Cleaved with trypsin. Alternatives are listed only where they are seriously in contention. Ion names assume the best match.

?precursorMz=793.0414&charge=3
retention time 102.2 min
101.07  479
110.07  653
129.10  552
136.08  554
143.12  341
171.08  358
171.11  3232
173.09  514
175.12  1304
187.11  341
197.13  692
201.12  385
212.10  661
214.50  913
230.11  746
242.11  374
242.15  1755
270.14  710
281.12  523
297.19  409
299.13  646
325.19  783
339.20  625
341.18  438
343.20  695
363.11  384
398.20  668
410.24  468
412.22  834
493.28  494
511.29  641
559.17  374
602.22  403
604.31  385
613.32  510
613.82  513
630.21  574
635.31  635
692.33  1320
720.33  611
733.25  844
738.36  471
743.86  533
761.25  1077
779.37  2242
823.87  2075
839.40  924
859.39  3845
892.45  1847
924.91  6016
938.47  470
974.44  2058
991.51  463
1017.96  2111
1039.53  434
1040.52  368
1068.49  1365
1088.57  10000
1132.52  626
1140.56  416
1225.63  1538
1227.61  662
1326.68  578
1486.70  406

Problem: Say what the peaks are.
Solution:
m/z 175.12: y1
m/z 635.31: y5
m/z 692.33: y6
m/z 779.37: y7
m/z 892.45: y8
m/z 991.51: y9
m/z 1088.57: y10
m/z 1225.63: y11
m/z 613.32: y11^2
m/z 1326.68: y12
m/z 1486.70: y13
m/z 743.86: y13^2
m/z 823.87: y14^2
m/z 859.39: y15^2
m/z 924.91: y16^2
m/z 974.44: y17^2
m/z 1017.96: y18^2
m/z 1068.49: y19^2
m/z 1132.52: y21^2
m/z 171.11: b2
m/z 242.15: b3
m/z 343.20: b4
m/z 604.31: y11-18^2
m/z 325.19: b4-18
m/z 412.22: b5-18
m/z 511.29: b6-18
m/z 143.12: a2
m/z 173.09: AT internal
m/z 187.11: SV internal
m/z 197.13: PV internal
m/z 201.12: LS internal
m/z 212.10: GAT-18 internal
m/z 230.11: GAT internal
m/z 242.11: SGP internal
m/z 363.11: MAC(+57.02) internal
m/z 559.17: C(+57.02)C(+57.02)TH internal
m/z 110.07: imm H
m/z 136.08: imm Y
m/z 613.82: y11^2 M+1

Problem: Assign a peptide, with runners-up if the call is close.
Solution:
- LGATSVMAC(+57.02)C(+57.02)THPVLSGPAYER - 0.99

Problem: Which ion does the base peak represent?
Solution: The signal at m/z 1088.57 corresponds to y10, namely the last 10 residues (PVLSGPAYER), charge 1+.

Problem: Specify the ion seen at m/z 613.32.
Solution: At m/z 613.32 the ion is y11^2, which denotes the last 11 residues (HPVLSGPAYER), charge 2+.

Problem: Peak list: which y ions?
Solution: y1, y5, y6, y7, y8, y9, y10, y11, y12, y13, y14, y15, y16, y17, y18, y19 and y21.